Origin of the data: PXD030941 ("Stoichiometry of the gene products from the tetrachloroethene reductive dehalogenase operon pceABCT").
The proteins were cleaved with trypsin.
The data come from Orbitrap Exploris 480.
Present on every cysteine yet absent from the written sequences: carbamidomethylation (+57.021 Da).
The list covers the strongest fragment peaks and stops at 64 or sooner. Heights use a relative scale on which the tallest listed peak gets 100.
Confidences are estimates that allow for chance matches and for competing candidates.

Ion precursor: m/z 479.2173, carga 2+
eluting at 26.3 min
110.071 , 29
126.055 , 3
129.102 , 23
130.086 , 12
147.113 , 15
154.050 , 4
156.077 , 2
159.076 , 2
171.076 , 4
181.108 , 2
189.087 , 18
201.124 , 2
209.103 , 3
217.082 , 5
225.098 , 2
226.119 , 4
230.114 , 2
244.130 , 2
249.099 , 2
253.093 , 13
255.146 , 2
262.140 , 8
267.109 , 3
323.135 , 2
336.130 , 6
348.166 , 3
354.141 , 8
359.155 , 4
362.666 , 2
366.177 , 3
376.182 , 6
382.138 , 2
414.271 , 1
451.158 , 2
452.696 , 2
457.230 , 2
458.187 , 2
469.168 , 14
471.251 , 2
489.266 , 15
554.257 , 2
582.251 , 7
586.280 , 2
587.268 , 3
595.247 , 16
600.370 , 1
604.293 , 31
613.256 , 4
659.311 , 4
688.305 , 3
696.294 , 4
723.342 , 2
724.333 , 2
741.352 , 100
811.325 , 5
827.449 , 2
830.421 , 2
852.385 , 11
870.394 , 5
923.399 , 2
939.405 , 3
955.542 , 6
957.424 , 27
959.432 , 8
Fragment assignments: 147.113 -> y1 +K, 262.140 -> y2 +D, 376.182 -> y3 +N, 489.266 -> y4 +L, 604.293 -> y5 +D, 741.352 -> y6 +H, 870.394 -> y7 +E, 217.082 -> b2 +SE, 354.141 -> b3 +H, 469.168 -> b4 +D, 582.251 -> b5 +L, 696.294 -> b6 +N, 811.325 -> b7 +D, 129.102 -> y1-H2O, 130.086 -> y1-NH3, 244.130 -> y2-H2O, 359.155 -> y3-NH3, 471.251 -> y4-H2O, 586.280 -> y5-H2O, 587.268 -> y5-NH3, 723.342 -> y6-H2O, 362.666 -> y6-NH3^2+, 852.385 -> y7-H2O, 336.130 -> b3-H2O, 451.158 -> b4-H2O, 189.087 -> a2, 554.257 -> a5, 957.424 -> precursor, 225.098 -> internal-HD-CO, 249.099 -> internal-EH-H2O, 253.093 -> internal-HD, 267.109 -> internal-EH, 366.177 -> internal-HDL, 382.138 -> internal-EHD, 458.187 -> internal-DLND, 110.071 -> imm. H
Proposed sequence: SEHDLNDK (confidence 99%)
PTMs: none | Theoretical neutral mass: 956.4199 Da | Bond coverage: 7 of 7 | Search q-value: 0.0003 | Stretches of unproven order: none